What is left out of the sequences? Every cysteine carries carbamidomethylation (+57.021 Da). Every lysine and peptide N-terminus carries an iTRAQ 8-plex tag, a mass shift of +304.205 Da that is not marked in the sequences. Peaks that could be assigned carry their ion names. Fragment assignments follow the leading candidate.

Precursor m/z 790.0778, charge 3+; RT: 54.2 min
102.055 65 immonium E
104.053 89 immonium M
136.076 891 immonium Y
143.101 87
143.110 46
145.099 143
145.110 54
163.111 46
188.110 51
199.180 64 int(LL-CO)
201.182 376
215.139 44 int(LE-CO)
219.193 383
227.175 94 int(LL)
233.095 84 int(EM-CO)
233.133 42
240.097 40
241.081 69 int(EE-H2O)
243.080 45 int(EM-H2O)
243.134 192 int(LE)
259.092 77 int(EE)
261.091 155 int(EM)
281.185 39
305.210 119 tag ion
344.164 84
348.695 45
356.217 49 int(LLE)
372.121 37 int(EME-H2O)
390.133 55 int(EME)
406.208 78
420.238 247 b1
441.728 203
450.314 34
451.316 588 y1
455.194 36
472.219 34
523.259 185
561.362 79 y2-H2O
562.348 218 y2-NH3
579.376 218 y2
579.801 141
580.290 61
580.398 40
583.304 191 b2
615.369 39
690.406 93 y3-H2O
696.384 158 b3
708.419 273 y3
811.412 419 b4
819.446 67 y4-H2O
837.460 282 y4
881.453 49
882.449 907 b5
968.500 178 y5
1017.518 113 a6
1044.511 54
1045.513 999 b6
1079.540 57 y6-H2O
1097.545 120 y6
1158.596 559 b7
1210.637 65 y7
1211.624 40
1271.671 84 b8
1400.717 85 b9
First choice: DYIDAYLLEMEEQK - 0.99
PTMs: only the fixed ones
Formula: C92[13C]14H166N22[15N]2O34S
Theoretical neutral mass: 2367.2129 Da
Precursor mass error: -0.6 ppm
Share of listed intensity explained: 77%
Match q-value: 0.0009
Source protein: Cytochrome P450 2L1 (C7M84_006580, A0A423TEI5)
Position in protein: 261-274
Organism: Penaeus vannamei

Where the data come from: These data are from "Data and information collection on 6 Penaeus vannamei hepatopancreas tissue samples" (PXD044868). Sample: Penaeus vannamei. Recorded for this sample: material: hepatopancreas; treatment: white spot syndrome virus infection; time: 12 h post infection. Cleaved with trypsin. Instrument of acquisition: Q Exactive HF.